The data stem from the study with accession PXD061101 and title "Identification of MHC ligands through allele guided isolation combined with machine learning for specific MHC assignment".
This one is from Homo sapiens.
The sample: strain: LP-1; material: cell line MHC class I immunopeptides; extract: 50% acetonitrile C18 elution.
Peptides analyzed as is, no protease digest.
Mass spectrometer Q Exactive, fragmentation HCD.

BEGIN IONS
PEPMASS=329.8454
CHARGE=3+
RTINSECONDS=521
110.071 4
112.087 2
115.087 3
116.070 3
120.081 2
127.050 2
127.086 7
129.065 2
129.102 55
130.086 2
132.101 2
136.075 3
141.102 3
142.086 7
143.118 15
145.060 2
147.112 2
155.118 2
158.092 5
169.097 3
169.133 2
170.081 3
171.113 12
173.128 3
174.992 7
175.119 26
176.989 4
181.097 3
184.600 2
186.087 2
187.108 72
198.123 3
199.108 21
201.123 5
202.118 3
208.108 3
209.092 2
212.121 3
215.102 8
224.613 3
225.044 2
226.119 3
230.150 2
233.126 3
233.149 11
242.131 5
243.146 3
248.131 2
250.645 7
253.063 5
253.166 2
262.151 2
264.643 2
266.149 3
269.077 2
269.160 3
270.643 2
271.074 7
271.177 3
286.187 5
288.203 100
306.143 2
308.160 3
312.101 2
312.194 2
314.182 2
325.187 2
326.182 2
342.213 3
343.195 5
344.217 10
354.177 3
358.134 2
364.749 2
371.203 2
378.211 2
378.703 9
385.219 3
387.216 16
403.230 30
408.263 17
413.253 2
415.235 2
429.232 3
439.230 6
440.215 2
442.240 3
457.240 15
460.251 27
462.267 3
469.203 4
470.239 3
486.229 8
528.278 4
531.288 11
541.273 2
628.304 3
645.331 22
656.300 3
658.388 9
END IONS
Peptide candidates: {"DVKNAGDLR": "99%"}
Theoretical neutral mass: 986.5145 Da
Matched intensity: 55%
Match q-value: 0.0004
From protein: EKC/KEOPS complex subunit TPRKB (TPRKB, Q9Y3C4)
Residues: 22-30
Species: Homo sapiens
Measured neutral mass: 986.514 Da
Fragment assignments:
175.119,y1
288.203,y2
403.230,y3
202.118,y3 2+
460.251,y4
531.288,y5
266.149,y5 2+
645.331,y6
387.216,y7 2+
215.102,b2
343.195,b3
457.240,b4
528.278,b5
264.643,b5 2+
158.092,y1-NH3
271.177,y2-NH3
385.219,y3-H2O
442.240,y4-H2O
628.304,y6-NH3
378.211,y7-H2O 2+
378.703,y7-NH3 2+
325.187,b3-H2O
439.230,b4-H2O
440.215,b4-NH3
187.108,a2
129.065,internal AG
186.087,internal NA
243.146,internal KN
314.182,internal KNA
342.213,internal VKN
358.134,internal NAGD
371.203,internal KNAG
413.253,internal VKNA
112.087,immonium R-NH3